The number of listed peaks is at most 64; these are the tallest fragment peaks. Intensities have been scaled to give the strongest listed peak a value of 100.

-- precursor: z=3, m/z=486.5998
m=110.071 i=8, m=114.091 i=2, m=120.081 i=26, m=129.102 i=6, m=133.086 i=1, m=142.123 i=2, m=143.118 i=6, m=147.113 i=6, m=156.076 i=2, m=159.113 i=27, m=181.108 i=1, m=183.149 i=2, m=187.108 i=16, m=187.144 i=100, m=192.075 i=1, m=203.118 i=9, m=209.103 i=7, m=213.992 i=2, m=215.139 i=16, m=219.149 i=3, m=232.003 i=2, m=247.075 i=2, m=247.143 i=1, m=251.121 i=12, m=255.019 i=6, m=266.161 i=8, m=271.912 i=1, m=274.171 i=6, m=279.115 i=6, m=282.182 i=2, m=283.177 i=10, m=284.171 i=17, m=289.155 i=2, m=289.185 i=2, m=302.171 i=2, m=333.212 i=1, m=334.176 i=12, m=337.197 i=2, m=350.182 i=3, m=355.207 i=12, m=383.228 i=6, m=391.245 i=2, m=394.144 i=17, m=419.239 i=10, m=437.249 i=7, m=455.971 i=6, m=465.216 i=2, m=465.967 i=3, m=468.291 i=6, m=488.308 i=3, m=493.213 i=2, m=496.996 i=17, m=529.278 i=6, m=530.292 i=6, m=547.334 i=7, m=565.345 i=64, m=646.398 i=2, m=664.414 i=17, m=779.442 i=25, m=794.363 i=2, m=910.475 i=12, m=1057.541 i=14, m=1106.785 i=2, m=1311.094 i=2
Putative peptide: TLSVFMDVPLAHK
Reliability: 99%
Next best: none close
PTMs: none | Calculated monoisotopic mass: 1456.7748 Da | Precursor mass error: +1.9 ppm | Cleavages seen: 11 of 12 | Taxon: Homo sapiens
Peak labels: {"y(1)": 147.113, "y(2)": 284.171, "y(3)": 355.207, "y(4)": 468.291, "y(5)": 565.345, "y(5) 2+": 283.177, "y(6)": 664.414, "y(7)": 779.442, "y(8)": 910.475, "y(9)": 1057.541, "y(9) 2+": 529.278, "b(2)": 215.139, "b(3)": 302.171, "b(7)": 794.363, "y(1)-H2O": 129.102, "y(2)-H2O": 266.161, "y(3)-H2O": 337.197, "b(4)-H2O": 383.228, "b(5)-H2O": 530.292, "a(2)": 187.144, "a(3)": 274.171, "SV-CO internal": 159.113, "AH-CO internal": 181.108, "SV internal": 187.108, "AH internal": 209.103, "VF-CO internal": 219.149, "MD internal": 247.075, "VF internal": 247.143, "FM-CO internal": 251.121, "FM internal": 279.115, "PLA internal": 282.182, "SVF internal": 334.176, "FMD internal": 394.144, "PLAH internal": 419.239, "SVFM internal": 465.216, "VFMD internal": 493.213, "imm. H": 110.071, "imm. F": 120.081}

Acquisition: The sample was sourced from Homo sapiens. Fragmentation: HCD.